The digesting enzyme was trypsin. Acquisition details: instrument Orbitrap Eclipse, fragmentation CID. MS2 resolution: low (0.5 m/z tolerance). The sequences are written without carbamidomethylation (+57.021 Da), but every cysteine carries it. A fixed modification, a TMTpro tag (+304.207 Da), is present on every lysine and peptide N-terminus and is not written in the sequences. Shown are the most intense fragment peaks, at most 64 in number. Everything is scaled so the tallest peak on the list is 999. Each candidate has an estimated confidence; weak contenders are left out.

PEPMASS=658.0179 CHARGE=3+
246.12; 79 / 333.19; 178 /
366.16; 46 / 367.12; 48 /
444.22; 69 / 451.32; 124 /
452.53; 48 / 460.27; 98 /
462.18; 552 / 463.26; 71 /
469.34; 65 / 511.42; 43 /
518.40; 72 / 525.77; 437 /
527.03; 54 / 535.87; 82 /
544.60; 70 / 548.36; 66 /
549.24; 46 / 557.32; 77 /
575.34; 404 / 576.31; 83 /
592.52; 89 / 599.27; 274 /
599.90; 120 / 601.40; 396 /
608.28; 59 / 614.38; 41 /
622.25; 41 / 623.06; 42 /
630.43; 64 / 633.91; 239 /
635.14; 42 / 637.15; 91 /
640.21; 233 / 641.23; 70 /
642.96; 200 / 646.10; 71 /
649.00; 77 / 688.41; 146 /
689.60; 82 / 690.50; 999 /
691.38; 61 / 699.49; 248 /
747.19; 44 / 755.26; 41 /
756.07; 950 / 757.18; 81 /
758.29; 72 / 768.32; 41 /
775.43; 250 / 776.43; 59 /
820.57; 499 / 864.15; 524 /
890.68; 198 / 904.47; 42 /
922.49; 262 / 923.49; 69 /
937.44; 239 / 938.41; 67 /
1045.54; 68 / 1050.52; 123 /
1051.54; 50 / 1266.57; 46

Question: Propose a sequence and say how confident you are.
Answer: LMDGSEIFSLLESAR
Reliability: very strong

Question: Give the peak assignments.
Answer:
m/z 246.12: y2
m/z 333.19: y3
m/z 462.18: y4
m/z 575.34: y5
m/z 688.41: y6
m/z 775.43: y7
m/z 922.49: y8
m/z 518.40: y9++
m/z 937.44: b6
m/z 1050.52: b7
m/z 525.77: b7++
m/z 599.27: b8++
m/z 642.96: b9++
m/z 699.49: b10++
m/z 756.07: b11++
m/z 820.57: b12++
m/z 864.15: b13++
m/z 444.22: y4-H2O
m/z 557.32: y5-H2O
m/z 904.47: y8-H2O
m/z 633.91: b9-H2O++
m/z 690.50: b10-H2O++
m/z 890.68: b14-H2O++
m/z 463.26: y4 13C
m/z 576.31: y5 13C
m/z 689.60: y6 13C
m/z 776.43: y7 13C
m/z 923.49: y8 13C
m/z 938.41: b6 13C
m/z 1051.54: b7 13C

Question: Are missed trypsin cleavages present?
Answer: Count: 0.

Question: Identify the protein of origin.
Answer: Band 4.1-like protein 3 (EPB41L3, Q9Y2J2), residues 792 to 806.

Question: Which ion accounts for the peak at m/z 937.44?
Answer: The signal at m/z 937.44 is annotated b6: the first 6 residues (LMDGSE), charge 1+.